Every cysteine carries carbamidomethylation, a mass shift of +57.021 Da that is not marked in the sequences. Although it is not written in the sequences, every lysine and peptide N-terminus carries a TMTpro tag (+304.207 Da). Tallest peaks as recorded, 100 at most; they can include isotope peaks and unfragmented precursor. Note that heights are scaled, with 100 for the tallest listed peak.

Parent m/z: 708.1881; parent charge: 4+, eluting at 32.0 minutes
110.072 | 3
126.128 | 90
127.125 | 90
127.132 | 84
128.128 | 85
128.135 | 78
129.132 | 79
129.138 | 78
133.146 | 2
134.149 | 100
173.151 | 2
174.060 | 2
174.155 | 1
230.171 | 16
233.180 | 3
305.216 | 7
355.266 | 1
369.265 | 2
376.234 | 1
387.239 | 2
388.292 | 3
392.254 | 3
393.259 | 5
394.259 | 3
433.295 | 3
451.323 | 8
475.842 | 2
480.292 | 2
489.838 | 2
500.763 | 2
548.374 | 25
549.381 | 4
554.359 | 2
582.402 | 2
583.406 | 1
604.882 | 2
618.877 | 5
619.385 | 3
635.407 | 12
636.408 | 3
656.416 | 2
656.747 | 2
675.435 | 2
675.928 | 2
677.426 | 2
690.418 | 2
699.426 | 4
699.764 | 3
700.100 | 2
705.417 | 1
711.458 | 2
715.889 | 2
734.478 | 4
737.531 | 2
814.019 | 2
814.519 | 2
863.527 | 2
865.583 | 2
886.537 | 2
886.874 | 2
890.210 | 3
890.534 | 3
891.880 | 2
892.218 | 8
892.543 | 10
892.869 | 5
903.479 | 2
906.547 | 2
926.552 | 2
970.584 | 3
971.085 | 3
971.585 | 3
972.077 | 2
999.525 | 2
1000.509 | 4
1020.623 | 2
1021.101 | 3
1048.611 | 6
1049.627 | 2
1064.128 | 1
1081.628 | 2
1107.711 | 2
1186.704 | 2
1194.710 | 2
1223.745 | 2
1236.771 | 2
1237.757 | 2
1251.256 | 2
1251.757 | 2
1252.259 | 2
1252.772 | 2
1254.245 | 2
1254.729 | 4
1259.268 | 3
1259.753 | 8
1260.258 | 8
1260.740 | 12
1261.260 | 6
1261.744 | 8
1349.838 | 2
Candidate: KQIEELKGQEVSPK (99%)
Mods: only the fixed ones | Calculated mass: 2828.7118 Da | Error: +4.1 ppm | Cleavages seen: 12 of 13 | Organism: Mus musculus | Order not fixed by the main ion series: G8-Q9
Fragment annotation: 451.323 y1 +K; 548.374 y2 +P; 635.407 y3 +S; 734.478 y4 +V; 863.527 y5 +E; 1048.611 y7 +GQ; 926.552 y11++; 737.531 b1 +K; 369.265 b1++; 865.583 b2 +Q; 433.295 b2++; 489.838 b3++ +I; 1107.711 b4 +E; 554.359 b4++; 1236.771 b5 +E; 618.877 b5++; 1349.838 b6 +L; 675.435 b6++; 656.416 b9+++ +KGQ; 699.426 b10+++ +E; 305.216 intact tag; 126.128 reporter ion; 127.125 reporter ion; 127.132 reporter ion; 128.128 reporter ion; 128.135 reporter ion; 129.132 reporter ion; 129.138 reporter ion; 133.146 reporter ion; 134.149 reporter ion; 549.381 y2 isotope; 619.385 b5++ isotope; 636.408 y3 isotope; 656.747 b9+++ isotope; 699.764 b10+++ isotope; 700.100 b10+++ 2nd isotope

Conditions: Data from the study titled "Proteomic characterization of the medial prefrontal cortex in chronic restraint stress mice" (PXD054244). Species sampled: Mus musculus. Recorded for this sample: material: medial prefrontal cortex. Digestion was done with trypsin. Acquisition was done on Orbitrap Fusion Lumos.